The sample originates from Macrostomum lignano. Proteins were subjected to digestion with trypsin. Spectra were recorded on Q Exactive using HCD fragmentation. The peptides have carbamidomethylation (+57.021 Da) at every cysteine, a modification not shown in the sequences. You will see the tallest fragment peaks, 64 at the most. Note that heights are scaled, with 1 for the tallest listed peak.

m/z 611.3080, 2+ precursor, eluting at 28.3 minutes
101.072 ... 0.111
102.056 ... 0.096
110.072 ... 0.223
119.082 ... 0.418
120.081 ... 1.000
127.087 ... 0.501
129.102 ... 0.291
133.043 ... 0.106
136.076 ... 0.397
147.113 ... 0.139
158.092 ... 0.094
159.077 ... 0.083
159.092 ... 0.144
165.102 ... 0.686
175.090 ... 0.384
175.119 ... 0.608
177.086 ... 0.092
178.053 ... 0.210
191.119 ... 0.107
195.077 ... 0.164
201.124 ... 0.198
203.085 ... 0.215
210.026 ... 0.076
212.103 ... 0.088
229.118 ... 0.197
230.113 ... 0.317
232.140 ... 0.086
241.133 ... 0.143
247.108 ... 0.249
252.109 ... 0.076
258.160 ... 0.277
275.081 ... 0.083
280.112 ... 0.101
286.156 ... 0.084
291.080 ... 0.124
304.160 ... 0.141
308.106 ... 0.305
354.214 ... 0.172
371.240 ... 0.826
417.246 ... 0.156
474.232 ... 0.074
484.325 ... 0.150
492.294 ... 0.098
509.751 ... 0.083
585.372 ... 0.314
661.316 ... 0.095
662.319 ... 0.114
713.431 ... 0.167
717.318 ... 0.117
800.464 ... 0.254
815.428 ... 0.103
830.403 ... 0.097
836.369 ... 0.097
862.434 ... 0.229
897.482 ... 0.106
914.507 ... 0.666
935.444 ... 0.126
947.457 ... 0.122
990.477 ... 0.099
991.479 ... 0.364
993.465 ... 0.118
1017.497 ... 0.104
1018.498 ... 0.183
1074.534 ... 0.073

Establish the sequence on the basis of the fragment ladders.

Charge 2+ and m/z 611.3080 put the neutral mass of the precursor at 1220.601 Da.

y ions in order from the C-terminus, measured from water plus a proton (19.018):
y1 175.119: +156.101 = R
y3 371.240: +196.121 = maybe P + V; order not shown
y4 484.325: +113.085 = L/I
y5 585.372: +101.047 = T
y6 713.431: +128.059 = Q
y7 800.464: +87.033 = S
y8 914.507: +114.043 = N
y9 1074.534: +160.027 = C(+57.02)
From the final y ion to the whole peptide (MH+): 147.07 = F

So far the sequence reads FCNSQTL(196.121 Da)R, with masses in place of the unread parts. Leu and Ile weigh the same, so both are written L.

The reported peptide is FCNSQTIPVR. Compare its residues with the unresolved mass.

PV weighs 196.121, for the gap of 196.121.
Peptide mass: 1220.597 Da (calculated).

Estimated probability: 99%
Assigned peaks: immonium Q (101.07); immonium F (120.08); immonium C(cam) (133.04); y1-NH3 (158.09); y1 (175.12); a2 (280.11); b2 (308.11); y3-NH3 (354.21); y3 (371.24); y4 (484.33); y5 (585.37); y6 (713.43); y7 (800.46); y8-NH3 (897.48); y8 (914.51); y9 (1074.53)